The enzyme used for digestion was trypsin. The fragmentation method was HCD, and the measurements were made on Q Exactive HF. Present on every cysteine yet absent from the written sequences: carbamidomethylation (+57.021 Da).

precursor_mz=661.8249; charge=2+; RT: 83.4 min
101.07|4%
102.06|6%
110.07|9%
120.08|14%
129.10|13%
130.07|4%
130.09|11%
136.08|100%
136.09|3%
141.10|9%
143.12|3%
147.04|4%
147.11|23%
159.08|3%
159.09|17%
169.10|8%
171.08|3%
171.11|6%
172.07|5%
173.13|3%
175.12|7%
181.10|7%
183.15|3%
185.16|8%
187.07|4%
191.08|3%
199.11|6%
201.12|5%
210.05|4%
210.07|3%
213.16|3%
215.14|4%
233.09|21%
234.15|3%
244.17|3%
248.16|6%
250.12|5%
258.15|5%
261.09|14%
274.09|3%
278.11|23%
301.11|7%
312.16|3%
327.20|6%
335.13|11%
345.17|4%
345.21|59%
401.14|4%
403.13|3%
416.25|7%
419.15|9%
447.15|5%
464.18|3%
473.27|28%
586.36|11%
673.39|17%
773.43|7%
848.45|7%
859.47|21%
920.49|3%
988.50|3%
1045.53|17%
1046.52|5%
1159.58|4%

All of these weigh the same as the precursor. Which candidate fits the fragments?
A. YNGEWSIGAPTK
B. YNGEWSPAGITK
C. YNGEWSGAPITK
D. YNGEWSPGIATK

A.

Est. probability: 99%
Annotation: {"102.06": "imm E", "129.10": "y1-H2O", "130.09": "y1-NH3", "136.08": "imm Y", "141.10": "internal AP-CO", "143.12": "internal IG-CO", "147.11": "y1", "159.08": "internal GE-CO", "159.09": "imm W", "169.10": "internal AP", "171.11": "internal IG", "172.07": "internal NG", "173.13": "internal SI-CO", "181.10": "internal PT-H2O", "187.07": "internal GE", "199.11": "internal PT", "201.12": "internal SI", "248.16": "y2", "250.12": "a2", "258.15": "internal SIG", "261.09": "b2-NH3", "278.11": "b2", "301.11": "internal NGE", "327.20": "y3-H2O", "335.13": "b3", "345.21": "y3", "416.25": "y4", "447.15": "b4-NH3", "464.18": "b4", "473.27": "y5", "586.36": "y6", "673.39": "y7", "859.47": "y8", "988.50": "y9", "1045.53": "y10", "1159.58": "y11"}